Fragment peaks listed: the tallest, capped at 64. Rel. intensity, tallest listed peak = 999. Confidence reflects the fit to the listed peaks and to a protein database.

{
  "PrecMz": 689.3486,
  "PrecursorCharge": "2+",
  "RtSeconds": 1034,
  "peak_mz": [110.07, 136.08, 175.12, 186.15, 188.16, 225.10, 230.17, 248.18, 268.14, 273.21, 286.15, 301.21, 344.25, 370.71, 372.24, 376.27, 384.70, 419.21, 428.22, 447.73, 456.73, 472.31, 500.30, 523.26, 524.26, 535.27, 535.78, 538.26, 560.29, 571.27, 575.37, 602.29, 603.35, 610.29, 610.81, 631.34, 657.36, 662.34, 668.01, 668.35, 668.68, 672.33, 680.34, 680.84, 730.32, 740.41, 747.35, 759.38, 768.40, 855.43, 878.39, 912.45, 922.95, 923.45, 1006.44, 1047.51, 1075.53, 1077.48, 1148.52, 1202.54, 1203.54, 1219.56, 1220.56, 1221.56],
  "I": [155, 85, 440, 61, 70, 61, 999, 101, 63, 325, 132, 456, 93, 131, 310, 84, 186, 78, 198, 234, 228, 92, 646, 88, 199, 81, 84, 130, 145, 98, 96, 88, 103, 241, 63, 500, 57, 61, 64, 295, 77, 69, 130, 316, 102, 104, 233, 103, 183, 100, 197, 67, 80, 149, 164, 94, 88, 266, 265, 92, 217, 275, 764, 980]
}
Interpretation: (+229.16)-AAQMHSGYQR
Posterior probability: 0.99
Formula: C55[13C]4H93N18[15N]O17S
Monoisotopic mass: 1376.6822 Da
Matched intensity: 61%
Bond coverage: 9 of 9
Marked peaks: 230.17 [tag ion], 500.30 [b3], 631.34 [b4], 301.21 [b1], 175.12 [y1], 273.21 [a1], 680.84 [prec-NH3^2], 372.24 [b2], 1077.48 [y9], 610.29 [y5], 447.73 [b7-H2O^2], 747.35 [y6], 456.73 [b7^2], 428.22 [b6^2], 878.39 [y7], 384.70 [b5^2], 768.40 [b5], 1006.44 [y8], 110.07 [imm H], 286.15 [y2-NH3], 538.26 [b8^2], 680.34 [prec-H2O^2], 740.41 [a5], 603.35 [a4], 730.32 [y6-NH3], 855.43 [b6], 344.25 [a2], 472.31 [a3], 523.26 [y4], 602.29 [b9^2], 1075.53 [b8], 136.08 [imm Y], 419.21 [b6-H2O^2], 912.45 [b7], 225.10 [int(HS)]

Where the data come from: The study's record names Homo sapiens and Mus musculus. The study identifies ubiquitination substrates of the E3 ligase TRIM2 with ubiquitin-specific proximity labelling and TMT proteomics in transfected HEK293-T cells, maps TMEM106B ubiquitination sites and interactors, and profiles the full proteome of wild type versus TRIM2/TRIM3 double knockout mouse stem cell-derived neurons. Conditions of this sample: method: TMT isobaric labelling, high pH reversed-phase fractionation, nanoLC-MS/MS DDA; fraction: fraction 7. Enzymatic digestion was performed using trypsin. The data were collected using HCD fragmentation.